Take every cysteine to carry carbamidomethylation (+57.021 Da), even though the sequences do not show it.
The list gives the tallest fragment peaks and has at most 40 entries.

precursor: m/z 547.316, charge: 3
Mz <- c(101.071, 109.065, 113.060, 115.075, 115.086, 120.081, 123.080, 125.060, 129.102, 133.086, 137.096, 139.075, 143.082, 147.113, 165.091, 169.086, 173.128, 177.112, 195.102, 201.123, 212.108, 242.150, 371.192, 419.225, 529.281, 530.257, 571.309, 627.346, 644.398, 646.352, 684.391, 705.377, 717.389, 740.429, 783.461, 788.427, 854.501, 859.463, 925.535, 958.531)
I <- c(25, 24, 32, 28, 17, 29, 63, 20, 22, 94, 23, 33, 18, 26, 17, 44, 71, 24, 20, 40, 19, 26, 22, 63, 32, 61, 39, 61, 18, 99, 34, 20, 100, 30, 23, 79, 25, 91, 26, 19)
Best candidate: RLEEVLQQLIEAAK
Estimated confidence: strong
PTMs: none; Formula: C72H126N20O23; Explained intensity: 14%; Bonds covered: 4 of 13; Precursor neutral mass: 1638.926 Da; Residues whose order the peaks leave open: R1-V5, L9-A13
Peak assignments: 101.07 imm(Q) | 129.10 y1-H2O | 147.11 y1 | 201.12 y2-NH3 | 627.35 b5 | 644.40 y6 | 740.43 b6

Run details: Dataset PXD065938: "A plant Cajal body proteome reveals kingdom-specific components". Organism of origin: Nicotiana benthamiana. Recorded for this sample: material: leaf nuclear fractions and isolated Cajal bodies; extract: fluorescence-activated sorted nuclei and particles, crosslink reversed; method: label-free, Orbitrap Exploris 480, top20 HCD; pooled peak list. The digesting enzyme was trypsin. Note that fragments of known charge are reported as if singly charged.